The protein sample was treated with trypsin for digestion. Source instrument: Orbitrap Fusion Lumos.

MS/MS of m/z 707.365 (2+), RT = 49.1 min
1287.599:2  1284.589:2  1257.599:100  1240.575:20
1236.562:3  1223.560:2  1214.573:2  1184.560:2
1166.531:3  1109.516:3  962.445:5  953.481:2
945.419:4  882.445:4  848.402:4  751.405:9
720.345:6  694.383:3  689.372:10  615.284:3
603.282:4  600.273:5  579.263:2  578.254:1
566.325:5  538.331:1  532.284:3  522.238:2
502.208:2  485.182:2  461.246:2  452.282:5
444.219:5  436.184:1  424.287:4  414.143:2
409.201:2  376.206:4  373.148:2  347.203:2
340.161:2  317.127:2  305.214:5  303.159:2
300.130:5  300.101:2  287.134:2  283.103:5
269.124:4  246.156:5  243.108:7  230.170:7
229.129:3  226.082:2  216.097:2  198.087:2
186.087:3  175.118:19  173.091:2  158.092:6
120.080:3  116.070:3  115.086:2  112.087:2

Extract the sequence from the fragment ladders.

With m/z 707.365 and charge 2+, the precursor has a neutral mass of 1412.715 Da.

y-ion series, C-terminus onward, starting at 19.018 (water plus a proton):
y1 175.118: +156.100 = R
y2 246.156: +71.038 = A
y3 347.203: +101.047 = T
y4 461.246: +114.043 = N
y5 532.284: +71.038 = A
y7 720.345: +188.061 = a gap that could be G + M, or S + T
y8 848.402: +128.057 = Q
y9 962.445: +114.043 = N
Beyond the last y ion, up to the whole peptide (MH+): 451.28 = F with the terminal +304.21

b series, N-terminal end first, starting from the mass of a proton (1.007):
b1 452.282: +451.275 = F with the terminal +304.21
b2 566.325: +114.043 = N
b3 694.383: +128.058 = Q
b4 751.405: +57.022 = G
b5 882.445: +131.040 = M
b6 953.481: +71.036 = A

This spectrum was matched to (tmtpro)-FNQGMANTAR, which has a computed mass of 1412.716 Da.

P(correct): 99%
Annotation: 112.087 = imm R-NH3, 120.080 = imm F, 158.092 = y(1)-NH3, 175.118 = y(1), 229.129 = y(2)-NH3, 246.156 = y(2), 269.124 = internal ANT-H2O, 287.134 = internal ANT, 300.130 = internal NQG, 305.214 = whole tag, 317.127 = internal QGM, 347.203 = y(3), 424.287 = a(1), 444.219 = y(4)-NH3, 452.282 = b(1), 461.246 = y(4), 532.284 = y(5), 538.331 = a(2), 566.325 = b(2), 694.383 = b(3), 720.345 = y(7), 751.405 = b(4), 848.402 = y(8), 882.445 = b(5), 945.419 = y(9)-NH3, 953.481 = b(6), 962.445 = y(9)